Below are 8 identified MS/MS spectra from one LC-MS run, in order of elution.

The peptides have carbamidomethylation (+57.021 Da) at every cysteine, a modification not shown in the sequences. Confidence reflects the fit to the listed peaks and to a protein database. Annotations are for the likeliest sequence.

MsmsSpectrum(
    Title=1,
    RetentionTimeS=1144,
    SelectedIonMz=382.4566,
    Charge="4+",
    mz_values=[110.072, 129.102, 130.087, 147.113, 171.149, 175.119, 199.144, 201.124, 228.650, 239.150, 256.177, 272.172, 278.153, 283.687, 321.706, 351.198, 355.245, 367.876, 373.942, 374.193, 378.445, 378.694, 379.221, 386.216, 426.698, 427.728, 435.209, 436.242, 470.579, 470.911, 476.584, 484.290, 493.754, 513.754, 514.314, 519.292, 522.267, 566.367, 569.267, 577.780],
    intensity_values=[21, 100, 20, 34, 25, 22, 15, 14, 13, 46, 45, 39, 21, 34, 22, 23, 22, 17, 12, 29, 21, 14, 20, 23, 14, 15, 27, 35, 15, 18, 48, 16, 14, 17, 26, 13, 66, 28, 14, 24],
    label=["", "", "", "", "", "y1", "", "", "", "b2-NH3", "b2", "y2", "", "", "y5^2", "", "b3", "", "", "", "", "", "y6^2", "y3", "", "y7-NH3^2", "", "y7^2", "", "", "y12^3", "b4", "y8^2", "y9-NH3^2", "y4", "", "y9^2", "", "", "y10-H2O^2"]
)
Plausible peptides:
#1 VRVEGDNDKKNPR - 0.99
Formula: C62H107N23O22 | Error: +0.8 ppm | Bonds covered: 12 of 12 | From protein: RNA-binding protein FXR2 (FXR2, P51116) | Order not shown by the fragments: none

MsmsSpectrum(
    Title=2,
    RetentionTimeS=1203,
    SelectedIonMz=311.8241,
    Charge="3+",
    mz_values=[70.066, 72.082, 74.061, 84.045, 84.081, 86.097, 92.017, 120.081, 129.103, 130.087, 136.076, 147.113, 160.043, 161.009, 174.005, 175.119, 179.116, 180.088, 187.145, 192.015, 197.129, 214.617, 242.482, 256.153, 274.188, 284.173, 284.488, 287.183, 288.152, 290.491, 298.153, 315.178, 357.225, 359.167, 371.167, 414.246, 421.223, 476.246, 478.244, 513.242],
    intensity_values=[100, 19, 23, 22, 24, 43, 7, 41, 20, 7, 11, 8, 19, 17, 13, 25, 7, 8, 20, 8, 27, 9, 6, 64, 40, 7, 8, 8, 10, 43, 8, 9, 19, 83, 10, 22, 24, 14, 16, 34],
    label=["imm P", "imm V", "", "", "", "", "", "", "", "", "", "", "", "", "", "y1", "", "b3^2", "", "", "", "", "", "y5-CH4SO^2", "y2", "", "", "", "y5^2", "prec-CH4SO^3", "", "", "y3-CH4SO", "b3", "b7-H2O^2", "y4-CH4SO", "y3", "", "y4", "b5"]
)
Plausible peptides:
#1 SRDPGM(ox)VR - 0.98
Formula: C36H64N14O13S | Error: +0.7 ppm | Bonds covered: 5 of 7 | From protein: DNA replication licensing factor MCM7 (MCM7, P33993) | Order not shown by the fragments: S1-D3

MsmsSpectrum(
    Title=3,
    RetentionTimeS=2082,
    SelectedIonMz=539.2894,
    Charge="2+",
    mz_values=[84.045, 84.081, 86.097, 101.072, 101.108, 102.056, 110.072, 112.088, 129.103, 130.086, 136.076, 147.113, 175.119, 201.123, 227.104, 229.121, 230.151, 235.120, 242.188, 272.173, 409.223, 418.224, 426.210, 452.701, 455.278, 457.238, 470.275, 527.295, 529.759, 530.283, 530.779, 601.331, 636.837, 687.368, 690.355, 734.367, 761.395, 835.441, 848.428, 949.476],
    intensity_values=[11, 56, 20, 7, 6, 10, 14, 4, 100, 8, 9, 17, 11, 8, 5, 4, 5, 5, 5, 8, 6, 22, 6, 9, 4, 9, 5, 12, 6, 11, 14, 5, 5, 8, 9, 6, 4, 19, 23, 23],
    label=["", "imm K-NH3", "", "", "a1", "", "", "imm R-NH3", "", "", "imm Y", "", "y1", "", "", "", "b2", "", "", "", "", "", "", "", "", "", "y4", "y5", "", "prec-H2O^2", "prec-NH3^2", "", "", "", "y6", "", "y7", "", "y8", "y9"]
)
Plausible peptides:
#1 KTSAYGPPTR - 0.99
Formula: C47H76N14O15 | Error: +2.6 ppm | Bonds covered: 7 of 9 | From protein: WW domain-binding protein 11 (WBP11, Q9Y2W2) | Order not shown by the fragments: P7-T9

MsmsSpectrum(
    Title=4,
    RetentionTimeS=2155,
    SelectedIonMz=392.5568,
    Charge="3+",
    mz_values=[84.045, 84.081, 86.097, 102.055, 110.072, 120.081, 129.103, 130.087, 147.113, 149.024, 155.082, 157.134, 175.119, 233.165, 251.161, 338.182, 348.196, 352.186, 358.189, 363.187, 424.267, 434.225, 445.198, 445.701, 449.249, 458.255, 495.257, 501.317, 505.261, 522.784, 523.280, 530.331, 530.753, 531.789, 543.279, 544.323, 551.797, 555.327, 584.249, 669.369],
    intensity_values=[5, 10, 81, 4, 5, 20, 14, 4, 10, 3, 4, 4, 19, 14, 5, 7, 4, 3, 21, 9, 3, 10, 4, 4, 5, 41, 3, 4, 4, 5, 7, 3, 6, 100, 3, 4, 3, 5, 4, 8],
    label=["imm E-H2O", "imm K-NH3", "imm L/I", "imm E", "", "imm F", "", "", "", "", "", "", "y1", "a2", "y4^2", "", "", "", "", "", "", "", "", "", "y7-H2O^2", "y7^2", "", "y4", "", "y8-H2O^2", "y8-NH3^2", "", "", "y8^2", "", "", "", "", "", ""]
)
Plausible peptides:
#1 LFEREPTKR - 0.95
Formula: C52H86N16O15 | Error: +2.3 ppm | Bonds covered: 4 of 8 | From protein: Protein kinase C delta type (PRKCD, Q05655) | Order not shown by the fragments: E3-E5, P6-K8

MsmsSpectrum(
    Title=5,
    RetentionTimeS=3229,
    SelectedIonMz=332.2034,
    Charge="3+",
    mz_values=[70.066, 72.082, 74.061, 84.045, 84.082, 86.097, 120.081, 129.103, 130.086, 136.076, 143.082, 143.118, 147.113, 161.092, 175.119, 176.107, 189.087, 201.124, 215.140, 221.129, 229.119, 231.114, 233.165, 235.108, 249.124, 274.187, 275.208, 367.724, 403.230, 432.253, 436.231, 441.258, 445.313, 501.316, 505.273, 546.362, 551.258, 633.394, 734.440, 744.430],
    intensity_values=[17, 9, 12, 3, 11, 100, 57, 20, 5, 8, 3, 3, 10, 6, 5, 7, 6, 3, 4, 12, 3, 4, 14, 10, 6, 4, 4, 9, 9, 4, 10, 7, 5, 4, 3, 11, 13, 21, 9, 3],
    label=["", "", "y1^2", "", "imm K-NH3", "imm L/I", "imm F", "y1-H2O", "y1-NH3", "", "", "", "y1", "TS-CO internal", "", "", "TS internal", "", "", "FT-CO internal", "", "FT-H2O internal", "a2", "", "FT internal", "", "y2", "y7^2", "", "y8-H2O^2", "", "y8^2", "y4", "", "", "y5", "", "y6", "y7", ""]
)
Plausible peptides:
#1 LFTSTGLKK - 0.99
Formula: C46H79N11O13 | Error: +2.5 ppm | Bonds covered: 7 of 8 | From protein: A-kinase anchor protein 12 (AKAP12, Q02952) | Order not shown by the fragments: G6-L7

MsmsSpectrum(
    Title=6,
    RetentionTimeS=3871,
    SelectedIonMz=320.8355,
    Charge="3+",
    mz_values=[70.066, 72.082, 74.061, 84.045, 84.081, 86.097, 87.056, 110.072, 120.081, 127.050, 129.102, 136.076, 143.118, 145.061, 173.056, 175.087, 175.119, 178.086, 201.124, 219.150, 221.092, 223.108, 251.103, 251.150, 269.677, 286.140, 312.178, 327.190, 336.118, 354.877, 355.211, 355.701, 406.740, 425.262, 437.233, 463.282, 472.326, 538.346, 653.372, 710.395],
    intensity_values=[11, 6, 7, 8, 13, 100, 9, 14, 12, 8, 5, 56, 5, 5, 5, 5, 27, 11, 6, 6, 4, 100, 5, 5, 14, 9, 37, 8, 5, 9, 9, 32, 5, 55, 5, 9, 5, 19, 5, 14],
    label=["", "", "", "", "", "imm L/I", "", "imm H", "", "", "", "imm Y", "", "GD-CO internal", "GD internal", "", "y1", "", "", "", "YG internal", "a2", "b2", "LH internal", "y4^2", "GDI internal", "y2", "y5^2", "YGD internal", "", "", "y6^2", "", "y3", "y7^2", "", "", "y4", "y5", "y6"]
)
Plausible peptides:
#1 SYGDILHR - 0.99
Formula: C42H65N13O13 | Error: +2.3 ppm | Bonds covered: 7 of 7 | From protein: Integrator complex subunit 10 (INTS10, Q9NVR2) | Order not shown by the fragments: none

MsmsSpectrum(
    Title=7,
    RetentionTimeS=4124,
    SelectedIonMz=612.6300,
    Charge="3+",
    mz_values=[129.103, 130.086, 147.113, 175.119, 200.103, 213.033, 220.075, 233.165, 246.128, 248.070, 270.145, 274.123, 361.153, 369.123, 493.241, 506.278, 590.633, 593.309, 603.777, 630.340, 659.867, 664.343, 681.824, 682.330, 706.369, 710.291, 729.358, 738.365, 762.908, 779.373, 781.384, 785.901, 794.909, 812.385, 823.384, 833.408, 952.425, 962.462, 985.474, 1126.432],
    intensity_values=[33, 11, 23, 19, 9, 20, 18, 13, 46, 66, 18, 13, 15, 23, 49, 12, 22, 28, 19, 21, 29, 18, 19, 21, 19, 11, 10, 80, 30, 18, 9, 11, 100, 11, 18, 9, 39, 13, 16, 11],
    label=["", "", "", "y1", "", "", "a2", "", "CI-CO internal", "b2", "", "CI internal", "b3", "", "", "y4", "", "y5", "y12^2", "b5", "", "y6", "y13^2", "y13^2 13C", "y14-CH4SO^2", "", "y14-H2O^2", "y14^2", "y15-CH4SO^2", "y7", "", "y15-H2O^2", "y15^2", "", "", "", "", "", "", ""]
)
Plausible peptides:
#1 SCILRPGGSEDASAM(ox)LR - 0.99
Formula: C73H126N24O27S2 | Error: +0.9 ppm | Bonds covered: 9 of 16 | From protein: Thimet oligopeptidase (THOP1, P52888) | Order not shown by the fragments: S1-C2, P6-E10, A14-L16

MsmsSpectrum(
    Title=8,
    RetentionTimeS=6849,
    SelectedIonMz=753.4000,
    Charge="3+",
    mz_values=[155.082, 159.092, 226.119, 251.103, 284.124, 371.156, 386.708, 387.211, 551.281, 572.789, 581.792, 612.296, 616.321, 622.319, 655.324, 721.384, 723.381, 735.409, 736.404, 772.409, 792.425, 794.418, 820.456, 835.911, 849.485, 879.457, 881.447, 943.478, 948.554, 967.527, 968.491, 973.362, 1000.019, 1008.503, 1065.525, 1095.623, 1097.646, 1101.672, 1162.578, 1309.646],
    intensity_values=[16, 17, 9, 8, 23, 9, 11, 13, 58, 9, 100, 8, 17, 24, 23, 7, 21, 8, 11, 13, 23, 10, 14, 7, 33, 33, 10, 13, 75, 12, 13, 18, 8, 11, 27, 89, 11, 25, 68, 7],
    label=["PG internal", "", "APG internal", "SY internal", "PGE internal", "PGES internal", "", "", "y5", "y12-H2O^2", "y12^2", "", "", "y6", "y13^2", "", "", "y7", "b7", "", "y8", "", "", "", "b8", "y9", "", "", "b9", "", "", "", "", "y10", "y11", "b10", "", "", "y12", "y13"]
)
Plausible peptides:
#1 KPPNLEGIVFPGESGLAPGSYK isolated at M+1 - 0.90
Formula: C104H161N25O31 | Bonds covered: 11 of 21 | From protein: RING finger protein unkempt homolog (UNK, Q9C0B0) | Order not shown by the fragments: K1-G7, P18-K22

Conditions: Derived from Homo sapiens. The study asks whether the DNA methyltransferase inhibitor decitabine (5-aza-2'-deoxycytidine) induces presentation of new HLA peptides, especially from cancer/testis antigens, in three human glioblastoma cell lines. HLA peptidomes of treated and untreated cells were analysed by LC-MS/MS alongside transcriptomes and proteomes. HLA peptides isolated from glioblastoma cell lines with or without decitabine treatment; LC-MS/MS on Q Exactive instruments. Sample details: material: glioblastoma cell line cells. For these spectra the fragmentation method was HCD.